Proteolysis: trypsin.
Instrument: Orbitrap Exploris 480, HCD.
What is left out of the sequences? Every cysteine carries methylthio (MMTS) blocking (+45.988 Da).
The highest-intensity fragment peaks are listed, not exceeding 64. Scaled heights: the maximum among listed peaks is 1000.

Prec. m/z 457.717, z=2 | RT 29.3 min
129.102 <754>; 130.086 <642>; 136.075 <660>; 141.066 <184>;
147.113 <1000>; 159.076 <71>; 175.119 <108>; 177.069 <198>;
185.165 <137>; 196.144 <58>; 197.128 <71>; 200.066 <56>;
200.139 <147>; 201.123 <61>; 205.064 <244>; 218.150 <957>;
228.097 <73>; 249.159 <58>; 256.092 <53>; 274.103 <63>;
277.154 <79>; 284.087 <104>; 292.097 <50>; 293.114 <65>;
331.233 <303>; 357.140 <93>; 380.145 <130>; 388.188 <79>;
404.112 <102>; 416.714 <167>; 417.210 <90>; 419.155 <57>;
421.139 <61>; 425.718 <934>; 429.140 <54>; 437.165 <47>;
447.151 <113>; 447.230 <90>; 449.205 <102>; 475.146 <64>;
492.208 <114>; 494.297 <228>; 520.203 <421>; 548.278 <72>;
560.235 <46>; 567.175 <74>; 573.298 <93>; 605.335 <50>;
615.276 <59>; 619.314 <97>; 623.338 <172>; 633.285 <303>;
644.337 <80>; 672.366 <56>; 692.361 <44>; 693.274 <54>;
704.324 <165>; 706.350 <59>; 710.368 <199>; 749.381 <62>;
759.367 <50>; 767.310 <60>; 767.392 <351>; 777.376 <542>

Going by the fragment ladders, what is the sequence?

The precursor's neutral mass is 913.419 Da, given m/z 457.717 and charge 2+.

y ladder, read from the C-terminal end, beginning with water plus a proton (19.018):
y1 147.113: +128.095 = K
y2 218.150: +71.037 = A
y3 331.233: +113.083 = L/I
y4 494.297: +163.064 = Y
y5 623.338: +129.041 = E
y6 710.368: +87.030 = S
y7 767.392: +57.024 = G
Last y ion to MH+: 147.03 = M(+15.99)

Starting from a proton (1.007), the b series reads from the N-terminus:
b2 205.064: +204.057 = a gap consistent with G + M(+15.99)
b3 292.097: +87.033 = S
b4 421.139: +129.042 = E

We match the spectrum to M(ox)GSEYLAK, calculated mass 913.422 Da. These steps cannot tell L from I.

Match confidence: secure, 99%
Ions assigned: 129.102 = y1-H2O, 130.086 = y1-NH3, 136.075 = Y immonium, 141.066 = b2-CH4SO, 147.113 = y1, 177.069 = a2, 200.139 = y2-H2O, 201.123 = y2-NH3, 205.064 = b2, 218.150 = y2, 228.097 = b3-CH4SO, 249.159 = internal YL-CO, 256.092 = internal GSE-H2O, 274.103 = internal GSE, 277.154 = internal YL, 292.097 = b3, 293.114 = internal EY, 331.233 = y3, 357.140 = b4-CH4SO, 380.145 = internal SEY, 421.139 = b4, 425.718 = prec-CH4SO²⁺, 437.165 = internal GSEY, 449.205 = prec-NH3²⁺, 494.297 = y4, 520.203 = b5-CH4SO, 623.338 = y5, 633.285 = b6-CH4SO, 692.361 = y6-H2O, 704.324 = b7-CH4SO, 710.368 = y6, 749.381 = y7-H2O, 767.392 = y7